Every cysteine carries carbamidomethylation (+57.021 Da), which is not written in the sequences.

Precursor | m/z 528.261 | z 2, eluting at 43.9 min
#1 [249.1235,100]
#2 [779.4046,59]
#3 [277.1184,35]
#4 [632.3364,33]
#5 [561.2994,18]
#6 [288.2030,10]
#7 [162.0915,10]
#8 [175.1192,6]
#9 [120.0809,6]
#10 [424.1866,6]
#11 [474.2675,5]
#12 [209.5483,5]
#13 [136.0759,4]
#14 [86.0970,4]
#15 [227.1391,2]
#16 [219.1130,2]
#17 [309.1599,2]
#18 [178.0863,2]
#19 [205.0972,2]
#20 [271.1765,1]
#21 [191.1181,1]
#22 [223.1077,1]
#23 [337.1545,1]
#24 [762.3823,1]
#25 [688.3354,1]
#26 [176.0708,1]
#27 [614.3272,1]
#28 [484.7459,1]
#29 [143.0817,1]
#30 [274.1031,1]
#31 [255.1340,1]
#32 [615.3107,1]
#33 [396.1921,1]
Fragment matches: y1 = 175.1192 | y2 = 288.2030 | y4 = 474.2675 | y5 = 561.2994 | y6 = 632.3364 | y7 = 779.4046 | b2 = 277.1184 | b3 = 424.1866 | y2-17 = 271.1765 | y6-18 = 614.3272 | y6-17 = 615.3107 | y7-17 = 762.3823 | a2 = 249.1235 | a3 = 396.1921 | int. FA-28 = 191.1181 | int. FA = 219.1130 | int. SGE = 274.1031 | L/I immonium = 86.0970 | F immonium = 120.0809 | Y immonium = 136.0759
Proposed sequence: [Delta:H(2)C(2)]-SYFASGELR
Estimated confidence: low, 55%
Neutral mass: 1054.507 Da

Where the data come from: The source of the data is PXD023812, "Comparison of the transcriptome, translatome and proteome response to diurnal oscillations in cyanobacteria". The sample originates from Synechocystis sp. PCC 6803 substr. GT-I. The sample: strain: PCC 6803 substrain GT-I; material: cells; medium: BG-11; setting: turbidostat photobioreactor, artificial day-night light regime, 7% CO2. Cleavage enzyme: trypsin. Spectra were acquired by HCD fragmentation; the instrument was Q Exactive HF.